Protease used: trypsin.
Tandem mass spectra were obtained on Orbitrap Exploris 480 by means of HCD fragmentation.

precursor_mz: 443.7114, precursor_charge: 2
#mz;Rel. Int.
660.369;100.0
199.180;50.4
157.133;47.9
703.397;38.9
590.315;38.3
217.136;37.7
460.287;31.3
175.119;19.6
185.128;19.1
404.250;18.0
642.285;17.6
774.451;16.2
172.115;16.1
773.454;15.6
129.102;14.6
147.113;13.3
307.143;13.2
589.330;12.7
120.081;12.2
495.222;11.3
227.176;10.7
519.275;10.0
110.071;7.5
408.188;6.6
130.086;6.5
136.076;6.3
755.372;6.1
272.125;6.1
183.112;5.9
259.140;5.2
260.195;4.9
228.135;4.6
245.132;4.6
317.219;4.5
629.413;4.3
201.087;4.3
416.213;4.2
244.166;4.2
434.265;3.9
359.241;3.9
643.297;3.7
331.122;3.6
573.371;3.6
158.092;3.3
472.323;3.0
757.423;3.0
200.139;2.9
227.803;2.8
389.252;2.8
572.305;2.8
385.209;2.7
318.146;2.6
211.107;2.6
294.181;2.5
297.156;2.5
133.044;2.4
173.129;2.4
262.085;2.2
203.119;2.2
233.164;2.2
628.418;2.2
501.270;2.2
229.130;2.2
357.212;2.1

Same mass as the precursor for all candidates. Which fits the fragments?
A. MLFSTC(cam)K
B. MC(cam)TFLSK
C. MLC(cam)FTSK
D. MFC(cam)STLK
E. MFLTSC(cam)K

A, i.e. MLFSTC(cam)K. Matched ions (b and y): 7 for A, 2 for B, 4 for C, 3 for D and 4 for E.

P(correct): 0.99
Fragment ions:
m/z 147.113: y1
m/z 307.143: y2
m/z 408.188: y3
m/z 495.222: y4
m/z 642.285: y5
m/z 755.372: y6
m/z 245.132: b2
m/z 129.102: y1-H2O
m/z 130.086: y1-NH3
m/z 217.136: a2
m/z 120.081: F immonium
m/z 133.044: C(cam) immonium
Apparently also in the isolation window: IIAEALTR (2+), giving y1 175.119, b2 227.176, y3 389.252, y4 460.287, y5 589.330, y6 660.369, y7 773.454